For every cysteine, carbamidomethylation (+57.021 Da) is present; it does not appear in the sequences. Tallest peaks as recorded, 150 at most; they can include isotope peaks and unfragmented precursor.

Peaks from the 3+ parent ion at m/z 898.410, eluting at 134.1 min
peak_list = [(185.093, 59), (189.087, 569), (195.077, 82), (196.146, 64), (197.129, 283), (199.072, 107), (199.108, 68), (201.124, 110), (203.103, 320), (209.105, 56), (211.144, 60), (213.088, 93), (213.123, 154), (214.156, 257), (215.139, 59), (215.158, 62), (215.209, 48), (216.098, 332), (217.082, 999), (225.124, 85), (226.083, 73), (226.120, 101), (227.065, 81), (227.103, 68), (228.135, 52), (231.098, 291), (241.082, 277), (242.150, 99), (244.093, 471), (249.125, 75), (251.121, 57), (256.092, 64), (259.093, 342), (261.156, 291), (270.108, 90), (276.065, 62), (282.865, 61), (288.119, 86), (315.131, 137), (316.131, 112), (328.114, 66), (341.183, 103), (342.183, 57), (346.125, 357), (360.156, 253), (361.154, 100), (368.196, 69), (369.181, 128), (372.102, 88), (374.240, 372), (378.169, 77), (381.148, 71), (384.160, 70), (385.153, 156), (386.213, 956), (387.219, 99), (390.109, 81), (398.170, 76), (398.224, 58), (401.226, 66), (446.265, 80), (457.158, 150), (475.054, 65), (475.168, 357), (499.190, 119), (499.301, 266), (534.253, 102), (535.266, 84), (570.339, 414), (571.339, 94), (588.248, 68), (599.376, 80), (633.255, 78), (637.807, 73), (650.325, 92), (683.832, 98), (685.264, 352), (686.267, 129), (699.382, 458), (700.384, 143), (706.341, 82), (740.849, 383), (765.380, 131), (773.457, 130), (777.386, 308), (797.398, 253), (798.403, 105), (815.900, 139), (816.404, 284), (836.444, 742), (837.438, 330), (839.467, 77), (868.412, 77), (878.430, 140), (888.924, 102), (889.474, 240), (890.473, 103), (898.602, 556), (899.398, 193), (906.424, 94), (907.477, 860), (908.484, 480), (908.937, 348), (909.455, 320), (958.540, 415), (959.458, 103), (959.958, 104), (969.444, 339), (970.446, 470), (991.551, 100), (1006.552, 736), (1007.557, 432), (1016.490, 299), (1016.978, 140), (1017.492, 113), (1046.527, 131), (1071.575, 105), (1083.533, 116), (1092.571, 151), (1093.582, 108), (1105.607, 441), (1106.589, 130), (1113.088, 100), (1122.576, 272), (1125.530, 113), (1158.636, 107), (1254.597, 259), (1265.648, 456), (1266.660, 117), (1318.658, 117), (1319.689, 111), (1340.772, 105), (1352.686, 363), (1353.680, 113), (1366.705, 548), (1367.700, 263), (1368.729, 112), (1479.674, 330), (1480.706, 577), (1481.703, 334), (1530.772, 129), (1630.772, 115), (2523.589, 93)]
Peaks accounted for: y3 (386.213) | y4 (499.301) | y5 (570.339) | y6 (699.382) | y7 (836.444) | y8 (907.477) | y9 (1006.552) | y10 (1105.607) | y11 (1265.648) | y12 (1366.705) | y13 2+ (765.380) | y14 2+ (815.900) | y16 2+ (908.937) | y17 2+ (959.458) | y18 2+ (1016.490) | b2 (217.082) | b3 (346.125) | b4 (475.168) | y6-H2O 2+ (341.183) | y8-H2O (889.474) | b2-H2O (199.072) | b3-H2O (328.114) | b4-H2O (457.158) | a2 (189.087) | int. ET-CO (203.103) | int. AH (209.105) | int. LP (211.144) | int. ET-H2O (213.088) | int. NT (216.098) | int. ET (231.098) | int. EE-H2O (241.082) | int. EE (259.093) | int. TGE-H2O (270.108) | int. TGE (288.119) | int. EW (316.131) | int. TCV (361.154) | y3 isotope (387.219) | y5 isotope (571.339) | y6 isotope (700.384) | y14 2+ isotope (816.404) | y8-H2O isotope (890.473) | y8 isotope (908.484) | y17 2+ isotope (959.958) | y9 isotope (1007.557) | y11 isotope (1266.660) | y12 isotope (1367.700)
Top candidate: SEEEWNTGETYTCVVAHEALPNR at M+1
Certainty: fairly confident, 85%
Alternatives: another sequence or form (doubtful, 15%)
Modifications: only the fixed ones | Formula: C114H170N32O42S | Monoisotopic mass: 2691.1871 Da | Organism: Homo sapiens | Neutral mass: 2692.208 Da (M+1 peak)

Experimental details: The analysed material came from Homo sapiens. Ions fragmented via HCD.